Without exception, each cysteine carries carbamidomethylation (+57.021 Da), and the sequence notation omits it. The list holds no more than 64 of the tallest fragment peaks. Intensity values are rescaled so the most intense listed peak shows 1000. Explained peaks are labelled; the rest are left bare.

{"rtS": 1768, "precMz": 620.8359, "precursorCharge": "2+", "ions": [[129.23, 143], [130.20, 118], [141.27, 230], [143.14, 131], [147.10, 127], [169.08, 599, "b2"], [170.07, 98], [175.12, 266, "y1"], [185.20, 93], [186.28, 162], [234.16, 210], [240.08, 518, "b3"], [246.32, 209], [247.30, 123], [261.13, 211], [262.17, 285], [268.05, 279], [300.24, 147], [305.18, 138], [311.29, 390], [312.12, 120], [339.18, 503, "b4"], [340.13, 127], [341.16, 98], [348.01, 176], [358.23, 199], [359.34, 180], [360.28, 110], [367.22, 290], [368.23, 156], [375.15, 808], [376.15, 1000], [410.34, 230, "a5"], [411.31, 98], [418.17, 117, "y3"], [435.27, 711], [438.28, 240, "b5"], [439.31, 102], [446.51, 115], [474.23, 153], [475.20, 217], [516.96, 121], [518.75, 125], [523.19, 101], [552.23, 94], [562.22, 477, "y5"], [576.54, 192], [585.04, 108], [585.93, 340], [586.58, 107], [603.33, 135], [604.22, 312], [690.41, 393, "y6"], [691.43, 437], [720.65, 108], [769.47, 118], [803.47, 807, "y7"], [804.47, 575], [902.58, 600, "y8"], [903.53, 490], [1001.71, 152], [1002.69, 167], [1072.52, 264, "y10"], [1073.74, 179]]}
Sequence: APAVVIQGSNER
ID confidence: secure, 99%
Mods: none | Theoretical neutral mass: 1239.6571 Da | Mass error: +0.1 ppm | Bonds covered: 8 of 11 | From protein: Histidine--tRNA ligase (hisS, A0AAX3WJ73) | Protein positions: 438-449 | Species: Methylorubrum extorquens | Stretches of unproven order: A1-P2, G8-S9, N10-E11

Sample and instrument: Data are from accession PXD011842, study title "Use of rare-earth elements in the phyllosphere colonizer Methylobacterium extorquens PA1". The sample was obtained from Methylorubrum extorquens PA1. Conditions of this sample: strain: PA1; material: bacterial cells. The sample was digested using trypsin. Measured on Orbitrap Fusion (HCD). Fragment tolerance: 0.5 m/z.